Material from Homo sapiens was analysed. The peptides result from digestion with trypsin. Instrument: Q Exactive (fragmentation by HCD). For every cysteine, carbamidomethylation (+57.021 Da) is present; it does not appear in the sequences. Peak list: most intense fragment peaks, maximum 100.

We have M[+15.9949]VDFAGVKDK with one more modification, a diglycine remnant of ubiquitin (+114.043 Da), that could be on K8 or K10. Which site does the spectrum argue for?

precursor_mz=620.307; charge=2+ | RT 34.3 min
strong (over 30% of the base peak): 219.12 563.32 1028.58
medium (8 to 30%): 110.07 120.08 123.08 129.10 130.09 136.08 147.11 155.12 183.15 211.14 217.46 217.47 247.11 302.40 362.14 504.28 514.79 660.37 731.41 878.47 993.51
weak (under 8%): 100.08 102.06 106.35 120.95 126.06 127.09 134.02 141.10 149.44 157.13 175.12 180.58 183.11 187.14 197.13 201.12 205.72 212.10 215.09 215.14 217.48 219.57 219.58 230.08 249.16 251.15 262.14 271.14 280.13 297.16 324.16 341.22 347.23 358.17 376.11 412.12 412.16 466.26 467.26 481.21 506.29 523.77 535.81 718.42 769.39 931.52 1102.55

The evidence from y1 at 147.11 and y2 at 262.14 fits K8 and not K10. Modified at K8: M[+15.9949]VDFAGVK[+114.0429]DK.

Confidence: 0.99
Fragment assignments: y1 147.11 | y2 262.14 | y3 504.28 | y5 660.37 | y6 731.41 | y7 878.47 | y8 993.51 | b2 247.11 | b3 362.14 | y1-18 129.10 | y1-17 130.09 | b2-64 183.11 | a2 219.12 | imm F 120.08